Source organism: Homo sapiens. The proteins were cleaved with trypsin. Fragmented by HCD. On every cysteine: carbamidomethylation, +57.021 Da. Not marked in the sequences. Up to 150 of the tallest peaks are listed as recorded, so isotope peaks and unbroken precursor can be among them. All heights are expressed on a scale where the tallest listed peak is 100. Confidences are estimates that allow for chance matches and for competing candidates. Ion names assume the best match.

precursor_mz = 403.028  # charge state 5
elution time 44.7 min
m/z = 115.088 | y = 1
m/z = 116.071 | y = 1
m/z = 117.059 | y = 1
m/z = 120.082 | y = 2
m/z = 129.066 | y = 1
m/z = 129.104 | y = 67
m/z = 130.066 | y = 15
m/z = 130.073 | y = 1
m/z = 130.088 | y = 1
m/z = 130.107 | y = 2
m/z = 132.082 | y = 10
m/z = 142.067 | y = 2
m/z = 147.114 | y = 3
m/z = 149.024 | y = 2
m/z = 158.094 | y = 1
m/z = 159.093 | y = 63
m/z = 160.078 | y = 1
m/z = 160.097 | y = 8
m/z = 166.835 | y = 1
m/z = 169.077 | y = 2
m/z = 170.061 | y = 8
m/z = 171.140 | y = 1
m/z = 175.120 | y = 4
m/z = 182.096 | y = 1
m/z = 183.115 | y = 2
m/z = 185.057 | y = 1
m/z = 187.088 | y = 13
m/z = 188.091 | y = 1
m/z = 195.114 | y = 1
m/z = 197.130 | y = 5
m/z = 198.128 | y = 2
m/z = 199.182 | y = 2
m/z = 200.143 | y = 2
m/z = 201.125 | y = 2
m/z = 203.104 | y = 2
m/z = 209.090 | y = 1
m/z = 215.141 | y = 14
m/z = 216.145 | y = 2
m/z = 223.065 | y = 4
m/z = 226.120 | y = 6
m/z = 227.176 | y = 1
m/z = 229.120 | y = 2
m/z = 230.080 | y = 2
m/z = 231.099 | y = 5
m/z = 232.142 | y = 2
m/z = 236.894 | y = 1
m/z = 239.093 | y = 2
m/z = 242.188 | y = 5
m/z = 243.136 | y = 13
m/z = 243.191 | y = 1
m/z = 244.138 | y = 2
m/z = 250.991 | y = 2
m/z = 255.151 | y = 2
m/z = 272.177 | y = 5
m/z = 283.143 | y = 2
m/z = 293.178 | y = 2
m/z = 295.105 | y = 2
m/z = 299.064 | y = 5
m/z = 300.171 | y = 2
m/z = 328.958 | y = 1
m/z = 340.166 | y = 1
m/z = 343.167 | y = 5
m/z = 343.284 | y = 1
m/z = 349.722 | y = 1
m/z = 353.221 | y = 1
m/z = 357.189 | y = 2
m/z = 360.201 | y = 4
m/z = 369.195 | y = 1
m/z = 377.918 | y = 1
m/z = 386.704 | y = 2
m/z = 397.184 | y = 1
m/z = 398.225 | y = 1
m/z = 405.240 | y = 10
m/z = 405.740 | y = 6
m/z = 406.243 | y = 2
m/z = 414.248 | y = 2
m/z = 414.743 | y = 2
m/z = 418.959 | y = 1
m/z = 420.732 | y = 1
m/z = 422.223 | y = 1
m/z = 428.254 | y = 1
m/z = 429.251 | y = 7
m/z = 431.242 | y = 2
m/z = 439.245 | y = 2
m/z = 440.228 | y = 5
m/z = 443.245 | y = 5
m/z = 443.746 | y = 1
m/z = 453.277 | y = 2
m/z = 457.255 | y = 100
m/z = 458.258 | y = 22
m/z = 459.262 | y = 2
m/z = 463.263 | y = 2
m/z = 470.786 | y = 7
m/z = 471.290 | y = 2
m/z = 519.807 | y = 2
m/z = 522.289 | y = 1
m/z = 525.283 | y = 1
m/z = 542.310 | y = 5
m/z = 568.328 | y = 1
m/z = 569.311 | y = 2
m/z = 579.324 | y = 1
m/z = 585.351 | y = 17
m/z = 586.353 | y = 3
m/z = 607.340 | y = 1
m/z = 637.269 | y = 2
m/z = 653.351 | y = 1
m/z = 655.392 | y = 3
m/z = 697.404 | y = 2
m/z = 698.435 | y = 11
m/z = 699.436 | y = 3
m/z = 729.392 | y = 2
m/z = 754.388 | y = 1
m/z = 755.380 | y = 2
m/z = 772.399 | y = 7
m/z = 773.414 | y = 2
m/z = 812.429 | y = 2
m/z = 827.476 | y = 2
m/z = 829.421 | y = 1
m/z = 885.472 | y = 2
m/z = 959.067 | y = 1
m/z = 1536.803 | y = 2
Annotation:
| m/z | ion |
|---|---|
| 158.094 | y(1)-NH3+ |
| 159.093 | imm. W |
| 160.097 | imm. W 13C |
| 175.120 | y(1)+ |
| 203.104 | internal-TE-CO |
| 215.141 | internal-EI-CO |
| 216.145 | internal-EI-CO 13C |
| 226.120 | b(2)-NH3+ |
| 231.099 | internal-TE |
| 232.142 | y(2)+ |
| 242.188 | internal-LK |
| 243.136 | internal-EI |
| 243.191 | internal-LK 13C |
| 244.138 | internal-EI 13C |
| 272.177 | internal-IW-CO |
| 283.143 | internal-PQG |
| 293.178 | y(5)++ |
| 300.171 | internal-IW |
| 340.166 | b(3)-NH3+ |
| 349.722 | y(6)++ |
| 357.189 | b(3)+ |
| 360.201 | y(3)+ |
| 386.704 | b(7)++ |
| 397.184 | b(4)-NH3+ |
| 405.240 | y(7)-H2O++ |
| 405.740 | y(7)-H2O++ 13C |
| 406.243 | y(7)-H2O++ 13C2 |
| 414.248 | y(7)++ |
| 439.245 | y(4)-H2O+ |
| 440.228 | y(4)-NH3+ |
| 443.245 | b(8)++ |
| 443.746 | b(8)++ 13C |
| 457.255 | y(4)+ |
| 458.258 | y(4)+ 13C |
| 459.262 | y(4)+ 13C2 |
| 470.786 | y(8)++ |
| 471.290 | y(8)++ 13C |
| 525.283 | b(5)-NH3+ |
| 542.310 | b(5)+ |
| 568.328 | y(5)-NH3+ |
| 585.351 | y(5)+ |
| 586.353 | y(5)+ 13C |
| 698.435 | y(6)+ |
| 699.436 | y(6)+ 13C |
| 754.388 | b(7)-H2O+ |
| 755.380 | b(7)-NH3+ |
| 772.399 | b(7)+ |
| 827.476 | y(7)+ |
Assignment: KNNGKTEIWLELKPQGR (99%)
Mods: none
Calculated mass: 2010.1011 Da
Share of listed intensity explained: 61%
Bond coverage: 12 of 16